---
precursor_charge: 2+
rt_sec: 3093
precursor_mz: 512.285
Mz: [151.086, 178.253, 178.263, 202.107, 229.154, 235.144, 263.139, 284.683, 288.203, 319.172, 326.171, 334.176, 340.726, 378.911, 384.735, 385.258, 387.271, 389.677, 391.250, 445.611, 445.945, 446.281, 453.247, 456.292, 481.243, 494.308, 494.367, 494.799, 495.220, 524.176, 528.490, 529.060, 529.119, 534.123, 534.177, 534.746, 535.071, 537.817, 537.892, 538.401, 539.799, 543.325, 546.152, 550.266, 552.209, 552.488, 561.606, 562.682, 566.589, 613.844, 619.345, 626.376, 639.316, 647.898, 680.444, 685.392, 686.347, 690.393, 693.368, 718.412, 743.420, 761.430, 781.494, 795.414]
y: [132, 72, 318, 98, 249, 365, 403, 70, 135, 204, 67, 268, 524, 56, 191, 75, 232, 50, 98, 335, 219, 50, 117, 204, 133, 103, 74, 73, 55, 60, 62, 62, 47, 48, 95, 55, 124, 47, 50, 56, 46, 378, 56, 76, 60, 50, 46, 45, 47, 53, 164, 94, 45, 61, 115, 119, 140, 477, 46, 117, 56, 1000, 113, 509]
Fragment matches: 229.154 y2 +PL; 385.258 y3 +R; 456.292 y4 +A; 543.325 y5 +S; 690.393 y6 +F; 761.430 y7 +A; 263.139 b2 +VY; 334.176 b3 +A; 481.243 b4 +F; 639.316 b6 +SA; 795.414 b7 +R; 743.420 y7-H2O; 550.266 b5-H2O; 235.144 a2; 453.247 a4
Peptide call: VYAFSARPL, 99%
Modified residues: none; Formula: C49H74N12O12; Intensity explained: 45%; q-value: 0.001; Protein match: Glutathione peroxidase 1 (GPX1, P07203); Residues: 16-24; Species: Homo sapiens

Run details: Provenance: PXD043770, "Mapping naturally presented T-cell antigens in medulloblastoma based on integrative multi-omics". Organism(s): Homo sapiens. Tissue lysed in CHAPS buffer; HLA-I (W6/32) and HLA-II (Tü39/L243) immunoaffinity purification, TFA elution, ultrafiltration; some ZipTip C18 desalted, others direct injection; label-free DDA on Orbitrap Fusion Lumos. Recorded for this sample: material: brain tumor tissue; clinical group: medulloblastoma; extract: HLA class I immunoprecipitation (W6/32). No protease digestion was performed before the peptides were measured. Instrument used: Orbitrap Fusion Lumos. Fragmentation used: CID.